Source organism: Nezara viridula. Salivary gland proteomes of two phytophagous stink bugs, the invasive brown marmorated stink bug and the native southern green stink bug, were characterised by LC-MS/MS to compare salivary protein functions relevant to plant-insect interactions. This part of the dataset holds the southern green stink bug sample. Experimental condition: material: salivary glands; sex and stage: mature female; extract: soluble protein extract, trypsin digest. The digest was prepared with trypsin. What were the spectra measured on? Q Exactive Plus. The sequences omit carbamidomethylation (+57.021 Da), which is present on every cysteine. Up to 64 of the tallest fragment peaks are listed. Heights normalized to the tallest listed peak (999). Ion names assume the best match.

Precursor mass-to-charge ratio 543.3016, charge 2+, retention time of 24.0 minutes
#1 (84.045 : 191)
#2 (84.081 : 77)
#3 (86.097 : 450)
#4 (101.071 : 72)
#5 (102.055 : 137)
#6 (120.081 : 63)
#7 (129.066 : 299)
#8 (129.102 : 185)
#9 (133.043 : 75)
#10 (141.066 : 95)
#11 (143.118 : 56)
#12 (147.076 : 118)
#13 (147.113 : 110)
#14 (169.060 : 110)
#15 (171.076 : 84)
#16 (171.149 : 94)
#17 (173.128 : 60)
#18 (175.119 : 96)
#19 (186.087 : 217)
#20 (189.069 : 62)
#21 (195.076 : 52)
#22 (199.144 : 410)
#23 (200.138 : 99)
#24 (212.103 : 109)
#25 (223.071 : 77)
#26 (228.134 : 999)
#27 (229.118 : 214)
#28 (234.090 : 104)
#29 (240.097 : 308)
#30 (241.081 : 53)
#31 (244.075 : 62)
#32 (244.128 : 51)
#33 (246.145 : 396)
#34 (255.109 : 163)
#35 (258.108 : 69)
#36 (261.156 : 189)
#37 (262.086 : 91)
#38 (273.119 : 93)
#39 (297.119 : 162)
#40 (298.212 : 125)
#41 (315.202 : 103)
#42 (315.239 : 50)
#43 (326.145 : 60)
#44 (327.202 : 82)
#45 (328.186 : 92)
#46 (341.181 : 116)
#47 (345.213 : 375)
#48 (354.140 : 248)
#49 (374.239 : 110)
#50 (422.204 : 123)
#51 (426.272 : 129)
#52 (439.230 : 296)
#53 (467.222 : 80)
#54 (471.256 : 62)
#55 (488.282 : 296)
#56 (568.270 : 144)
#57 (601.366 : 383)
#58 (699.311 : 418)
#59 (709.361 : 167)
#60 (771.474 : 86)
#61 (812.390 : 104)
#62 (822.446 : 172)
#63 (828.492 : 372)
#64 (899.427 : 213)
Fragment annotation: 84.045 (E-H2O immonium), 84.081 (K-NH3 immonium), 86.097 (L/I immonium), 101.071 (Q immonium), 102.055 (a1), 129.102 (y1-H2O), 147.113 (y1), 228.134 (int. GGI), 240.097 (b2-H2O), 241.081 (b2-NH3), 244.128 (y2-NH3), 258.108 (b2), 261.156 (y2), 297.119 (b3-H2O), 354.140 (b4-H2O), 374.239 (y3), 467.222 (b5-H2O), 471.256 (y4-NH3), 488.282 (y4), 601.366 (y5), 771.474 (y7), 828.492 (y8)
Call: EQGGIINLNK (99%)
Modifications: none
Elemental formula: C46H80N14O16
Monoisotopic mass: 1084.5877 Da
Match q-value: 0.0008
Protein match: Uridine 5'-monophosphate synthase (NEZAVI_LOCUS2519, A0A9P0E7X1)
Position in protein: 156-165
Measured neutral mass: 1084.589 Da